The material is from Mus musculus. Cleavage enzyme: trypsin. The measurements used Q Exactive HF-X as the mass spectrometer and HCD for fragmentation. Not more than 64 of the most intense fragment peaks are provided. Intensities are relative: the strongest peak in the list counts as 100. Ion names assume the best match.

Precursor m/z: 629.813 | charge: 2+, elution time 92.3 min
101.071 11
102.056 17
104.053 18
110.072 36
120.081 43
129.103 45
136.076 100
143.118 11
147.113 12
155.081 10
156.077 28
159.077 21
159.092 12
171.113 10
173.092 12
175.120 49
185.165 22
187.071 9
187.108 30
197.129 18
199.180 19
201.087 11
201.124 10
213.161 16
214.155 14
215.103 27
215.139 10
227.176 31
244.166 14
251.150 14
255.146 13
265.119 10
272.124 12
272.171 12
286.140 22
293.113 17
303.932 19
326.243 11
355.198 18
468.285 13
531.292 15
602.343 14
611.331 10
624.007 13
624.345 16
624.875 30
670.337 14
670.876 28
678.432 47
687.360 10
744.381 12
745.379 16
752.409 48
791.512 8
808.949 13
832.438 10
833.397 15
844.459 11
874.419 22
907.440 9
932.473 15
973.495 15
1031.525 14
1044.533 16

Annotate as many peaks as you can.
102.06  Imm-E
159.09  Imm-W
175.12  y1
187.11  a2
215.10  b2
255.15  y2-NH3
272.17  y2
286.14  b3
745.38  y5
874.42  y6
973.50  y7
1044.53  y8

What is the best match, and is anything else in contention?
* DVAVETWWPR, probability 99%

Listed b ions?
b2 and b3.

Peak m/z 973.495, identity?
The peak at m/z 973.495 is the ion y7, which here means the last 7 residues (VETWWPR), charge 1+.

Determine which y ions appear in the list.
y1, y2, y5, y6, y7 and y8.